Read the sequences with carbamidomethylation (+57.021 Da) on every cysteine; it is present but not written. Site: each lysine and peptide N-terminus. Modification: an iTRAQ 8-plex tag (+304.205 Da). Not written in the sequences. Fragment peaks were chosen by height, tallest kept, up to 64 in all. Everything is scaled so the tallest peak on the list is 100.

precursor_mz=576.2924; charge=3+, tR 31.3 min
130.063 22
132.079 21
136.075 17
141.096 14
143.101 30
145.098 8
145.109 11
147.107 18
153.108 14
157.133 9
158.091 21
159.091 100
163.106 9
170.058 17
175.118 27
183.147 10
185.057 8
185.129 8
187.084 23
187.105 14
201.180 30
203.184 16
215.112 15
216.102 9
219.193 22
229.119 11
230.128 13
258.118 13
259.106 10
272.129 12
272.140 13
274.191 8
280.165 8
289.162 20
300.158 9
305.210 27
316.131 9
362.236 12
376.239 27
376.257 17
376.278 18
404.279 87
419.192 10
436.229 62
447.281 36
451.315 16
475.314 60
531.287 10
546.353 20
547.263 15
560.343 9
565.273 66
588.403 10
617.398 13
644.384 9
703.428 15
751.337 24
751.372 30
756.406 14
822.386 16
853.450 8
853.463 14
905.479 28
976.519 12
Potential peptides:
1) VALDSDAWEFGGR [high]
Precursor error: -4.4 ppm; Cleavages seen: 10 of 12; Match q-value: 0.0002; Protein match: 1,4-alpha-glucan-branching enzyme 1, chloroplastic/amyloplastic (Ahy_A08g037742, A0A445BRM6); Organism: Arachis hypogaea; Observed mass: 1725.855 Da
Fragment annotation: 157.13 is int(AL-CO); 158.09 is y1-NH3+; 159.09 is imm W; 175.12 is y1+; 185.13 is int(AL); 215.11 is y2-NH3+; 229.12 is int(LD); 272.14 is y3-NH3+; 289.16 is y3+; 305.21 is intact tag; 404.28 is b1+; 436.23 is y4+; 475.31 is b2+; 547.26 is y5-H2O+; 565.27 is y5+; 588.40 is b3+; 703.43 is b4+; 822.39 is y7+; 905.48 is b6+; 976.52 is b7+

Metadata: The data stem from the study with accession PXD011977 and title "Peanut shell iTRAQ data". Sample from Arachis hypogaea. Protease: trypsin. The mass spectrometer was TripleTOF 5600.